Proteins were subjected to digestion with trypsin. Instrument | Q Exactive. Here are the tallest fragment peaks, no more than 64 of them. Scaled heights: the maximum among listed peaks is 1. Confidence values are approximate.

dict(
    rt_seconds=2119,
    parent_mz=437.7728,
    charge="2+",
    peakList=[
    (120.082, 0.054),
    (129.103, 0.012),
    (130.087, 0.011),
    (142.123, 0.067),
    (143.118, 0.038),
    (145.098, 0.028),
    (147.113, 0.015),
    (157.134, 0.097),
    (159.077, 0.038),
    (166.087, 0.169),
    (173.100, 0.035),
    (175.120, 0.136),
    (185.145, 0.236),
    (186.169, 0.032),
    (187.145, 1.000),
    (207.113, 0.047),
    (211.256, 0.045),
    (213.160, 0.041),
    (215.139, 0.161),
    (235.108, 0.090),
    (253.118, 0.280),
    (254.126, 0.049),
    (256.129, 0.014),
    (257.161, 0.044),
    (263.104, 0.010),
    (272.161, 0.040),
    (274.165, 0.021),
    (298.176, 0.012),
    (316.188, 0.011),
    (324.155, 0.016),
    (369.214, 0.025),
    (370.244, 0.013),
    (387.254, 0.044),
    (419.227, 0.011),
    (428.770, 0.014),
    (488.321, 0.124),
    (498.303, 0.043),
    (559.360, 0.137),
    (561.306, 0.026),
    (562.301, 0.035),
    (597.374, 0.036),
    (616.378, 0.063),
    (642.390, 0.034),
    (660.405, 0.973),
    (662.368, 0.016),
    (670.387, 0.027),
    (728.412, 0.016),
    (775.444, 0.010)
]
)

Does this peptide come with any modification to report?
No, none to report.

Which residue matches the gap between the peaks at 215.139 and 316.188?
Delta = 101.049; match: threonine (T) (residue mass 101.048).

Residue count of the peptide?
8 amino acid residues.

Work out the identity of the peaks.
- 175.120: y1
- 187.145: a2
- 213.160: int. LV
- 215.139: b2
- 257.161: y2-NH3
- 298.176: b3-H2O
- 316.188: b3
- 369.214: b4-H2O
- 370.244: y3-NH3
- 428.770: p-H2O^2
- 488.321: y4
- 559.360: y5
- 642.390: y6-H2O
- 660.405: y6

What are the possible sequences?
TITATLVR
Assignment confidence: firm, 98%

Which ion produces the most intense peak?
The signal at m/z 187.145 is annotated a2: the first 2 residues (TI), charge 1+, minus CO.

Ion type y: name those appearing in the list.
y1, y4, y5 and y6.

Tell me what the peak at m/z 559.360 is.
It is y5 at m/z 559.360: the last 5 residues (ATLVR), charge 1+.